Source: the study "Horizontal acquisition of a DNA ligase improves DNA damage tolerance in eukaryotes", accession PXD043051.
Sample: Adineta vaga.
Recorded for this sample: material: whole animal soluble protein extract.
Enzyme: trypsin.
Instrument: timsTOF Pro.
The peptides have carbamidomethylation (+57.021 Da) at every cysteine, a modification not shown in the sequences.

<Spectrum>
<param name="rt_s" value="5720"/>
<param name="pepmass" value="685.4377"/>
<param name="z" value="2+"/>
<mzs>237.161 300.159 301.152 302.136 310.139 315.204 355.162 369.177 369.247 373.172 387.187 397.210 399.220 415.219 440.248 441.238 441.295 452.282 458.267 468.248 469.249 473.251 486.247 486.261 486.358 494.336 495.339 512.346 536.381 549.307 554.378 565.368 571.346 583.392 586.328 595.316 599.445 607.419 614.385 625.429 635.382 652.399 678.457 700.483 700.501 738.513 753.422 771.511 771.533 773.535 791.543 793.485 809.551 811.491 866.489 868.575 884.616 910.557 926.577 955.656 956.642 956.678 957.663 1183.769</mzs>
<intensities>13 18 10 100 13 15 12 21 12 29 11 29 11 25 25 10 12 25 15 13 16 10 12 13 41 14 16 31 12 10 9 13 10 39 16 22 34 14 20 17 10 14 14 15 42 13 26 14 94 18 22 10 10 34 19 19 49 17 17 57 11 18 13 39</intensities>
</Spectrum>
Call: SVDLALATILILK
Conf.: 0.99
Lower-ranked matches: none found
Molecular formula: C64H116N14O18; Theoretical neutral mass: 1368.8592 Da; Precursor error: +1.2 ppm; Share of listed intensity explained: 46%; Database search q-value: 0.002
Peaks accounted for: 486.358 -> y4, 599.445 -> y5, 700.501 -> y6, 771.533 -> y7, 884.616 -> y8, 955.656 -> y9, 1183.769 -> y11, 302.136 -> b3, 415.219 -> b4, 486.261 -> b5, 583.392 -> y11-H2O++, 397.210 -> b4-H2O, 468.248 -> b5-H2O, 753.422 -> b8-H2O, 866.489 -> b9-H2O, 369.247 -> internal LALA